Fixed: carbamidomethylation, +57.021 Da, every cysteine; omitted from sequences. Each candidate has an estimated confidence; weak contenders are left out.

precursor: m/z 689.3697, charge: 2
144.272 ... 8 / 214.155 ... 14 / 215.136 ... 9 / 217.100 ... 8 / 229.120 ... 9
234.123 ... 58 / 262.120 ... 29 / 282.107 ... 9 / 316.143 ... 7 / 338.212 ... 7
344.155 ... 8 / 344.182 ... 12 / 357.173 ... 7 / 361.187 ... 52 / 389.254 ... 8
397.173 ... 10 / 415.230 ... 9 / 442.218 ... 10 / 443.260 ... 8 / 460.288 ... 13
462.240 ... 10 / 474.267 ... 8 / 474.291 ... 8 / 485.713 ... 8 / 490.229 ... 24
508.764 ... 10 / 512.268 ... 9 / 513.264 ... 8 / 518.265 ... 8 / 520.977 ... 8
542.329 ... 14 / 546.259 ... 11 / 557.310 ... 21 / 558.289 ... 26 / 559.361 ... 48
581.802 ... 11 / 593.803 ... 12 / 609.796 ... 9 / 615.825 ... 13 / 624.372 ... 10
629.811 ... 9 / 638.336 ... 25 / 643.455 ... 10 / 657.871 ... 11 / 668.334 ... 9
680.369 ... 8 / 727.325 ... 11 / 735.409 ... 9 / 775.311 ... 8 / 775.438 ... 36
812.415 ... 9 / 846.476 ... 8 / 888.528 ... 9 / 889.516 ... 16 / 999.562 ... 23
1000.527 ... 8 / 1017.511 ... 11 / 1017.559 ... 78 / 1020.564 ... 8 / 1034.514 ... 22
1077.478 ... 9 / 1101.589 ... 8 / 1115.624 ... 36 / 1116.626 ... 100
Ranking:
- NFVELTDVANKK	99%
Modifications: none
Intensity explained: 53%
Bond coverage: 7 of 11
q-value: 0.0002
Source protein: Bifunctional 3'-5' exonuclease/ATP-dependent helicase WRN (WRN, Q14191)
Observed mass: 1376.725 Da
Stretches of unproven order: N1-F2, T6-D7, N10-K12
What each peak is:
ion	m/z
y(10)	1116.626
y(9)	1017.559
a(2)	234.123
b(3)	361.187
y(5)	559.361
y(7)	775.438
b(2)	262.120
b(4)	490.229
y(9)-H2O	999.562
y(5)-NH3	542.329
y(4)	460.288
int ELT	344.182
a(4)	462.240
int VE	229.120
y(8)	888.528
y(4)-NH3	443.260
parent-H2O^2+	680.369
y(9)-NH3	1000.527
b(3)-NH3	344.155
y(3)	389.254

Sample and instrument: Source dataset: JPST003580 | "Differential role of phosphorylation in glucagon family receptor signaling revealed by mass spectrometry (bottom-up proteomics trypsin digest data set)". Origin (species): Homo sapiens. FreeStyle 293-F lysates; anti-FLAG (or streptavidin) enrichment on AssayMap Bravo; reduction, alkylation, trypsin/Lys-C digest; nanoElute C18 80 min gradient on timsTOF Pro, DDA-PASEF and DIA-PASEF; Mascot search and Skyline quantification. Sample details: strain: FreeStyle 293-F; material: cells; treatment: biotinylated GCGR antagonist; dose: 1 µM; time: 10 min. Digestion was done with trypsin.